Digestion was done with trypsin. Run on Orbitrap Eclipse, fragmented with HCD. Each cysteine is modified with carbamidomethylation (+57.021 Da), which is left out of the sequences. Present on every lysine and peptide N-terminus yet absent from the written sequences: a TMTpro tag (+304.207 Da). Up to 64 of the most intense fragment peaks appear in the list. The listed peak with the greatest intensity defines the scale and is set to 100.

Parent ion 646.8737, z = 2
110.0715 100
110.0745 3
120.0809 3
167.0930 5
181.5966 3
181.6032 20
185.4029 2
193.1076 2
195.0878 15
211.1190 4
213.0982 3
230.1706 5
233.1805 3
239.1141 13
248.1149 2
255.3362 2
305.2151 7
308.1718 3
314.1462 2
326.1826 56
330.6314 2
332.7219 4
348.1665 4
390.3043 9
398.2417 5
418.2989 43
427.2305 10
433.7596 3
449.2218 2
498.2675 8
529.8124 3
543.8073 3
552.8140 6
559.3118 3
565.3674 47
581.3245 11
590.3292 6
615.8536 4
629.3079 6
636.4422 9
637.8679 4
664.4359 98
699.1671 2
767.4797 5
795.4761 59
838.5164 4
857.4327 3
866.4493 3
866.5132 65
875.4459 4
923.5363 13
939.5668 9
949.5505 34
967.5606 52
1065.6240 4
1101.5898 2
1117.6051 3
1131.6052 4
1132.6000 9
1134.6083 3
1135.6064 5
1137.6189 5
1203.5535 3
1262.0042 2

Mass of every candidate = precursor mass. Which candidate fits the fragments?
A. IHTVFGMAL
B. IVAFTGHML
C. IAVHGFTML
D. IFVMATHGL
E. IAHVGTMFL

D

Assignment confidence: 99%
Assignments:
  110.0715 immonium H
  120.0809 immonium F
  167.0930 internal HG-CO
  195.0878 internal HG
  211.1190 internal TH-CO
  239.1141 internal TH
  305.2151 tag ion
  308.1718 y3-H2O
  326.1826 y3
  390.3043 a1
  418.2989 b1
  427.2305 y4
  449.2218 internal FVMA
  498.2675 y5
  543.8073 b7-H2O++
  552.8140 b7++
  565.3674 b2
  581.3245 b8++
  629.3079 y6
  636.4422 a3
  637.8679 p-H2O++
  664.4359 b3
  767.4797 a4
  795.4761 b4
  838.5164 a5
  857.4327 y8-H2O
  866.5132 b5
  875.4459 y8
  939.5668 a6
  949.5505 b6-H2O
  967.5606 b6